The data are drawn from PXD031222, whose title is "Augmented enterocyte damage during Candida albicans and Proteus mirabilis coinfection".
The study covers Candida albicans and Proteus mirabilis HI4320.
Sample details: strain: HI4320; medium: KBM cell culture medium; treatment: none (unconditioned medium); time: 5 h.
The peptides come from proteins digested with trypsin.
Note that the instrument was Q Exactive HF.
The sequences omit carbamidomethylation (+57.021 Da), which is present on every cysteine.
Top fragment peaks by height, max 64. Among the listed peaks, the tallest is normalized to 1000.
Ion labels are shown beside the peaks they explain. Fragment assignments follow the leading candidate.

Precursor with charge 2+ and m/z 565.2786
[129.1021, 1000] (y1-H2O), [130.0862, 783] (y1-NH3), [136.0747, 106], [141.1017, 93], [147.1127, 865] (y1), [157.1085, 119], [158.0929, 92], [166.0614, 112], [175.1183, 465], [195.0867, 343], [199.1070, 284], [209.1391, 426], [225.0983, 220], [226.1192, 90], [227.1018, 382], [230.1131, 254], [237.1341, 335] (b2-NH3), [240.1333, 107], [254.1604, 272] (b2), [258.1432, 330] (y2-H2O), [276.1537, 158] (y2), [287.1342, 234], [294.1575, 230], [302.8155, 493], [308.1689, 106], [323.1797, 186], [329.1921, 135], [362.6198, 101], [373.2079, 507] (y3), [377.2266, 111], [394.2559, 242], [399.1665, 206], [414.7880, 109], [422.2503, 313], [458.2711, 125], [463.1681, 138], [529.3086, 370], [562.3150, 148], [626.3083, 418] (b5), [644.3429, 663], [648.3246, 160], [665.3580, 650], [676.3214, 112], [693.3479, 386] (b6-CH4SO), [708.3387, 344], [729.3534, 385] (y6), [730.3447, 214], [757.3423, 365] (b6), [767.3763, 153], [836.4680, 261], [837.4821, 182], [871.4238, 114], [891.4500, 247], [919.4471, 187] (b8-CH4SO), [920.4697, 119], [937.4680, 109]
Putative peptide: RPM(ox)PQMPEK - confident, 99%
Mods: oxidation on M3 | Molecular formula: C47H80N14O14S2 | Precursor mass error: +0.6 ppm | Backbone bonds with an ion: 6 of 8 | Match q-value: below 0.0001 | Protein: Amino acid permease (PMI0843, B4ETB2) | Residues: 451-459 | Observed mass: 1128.543 Da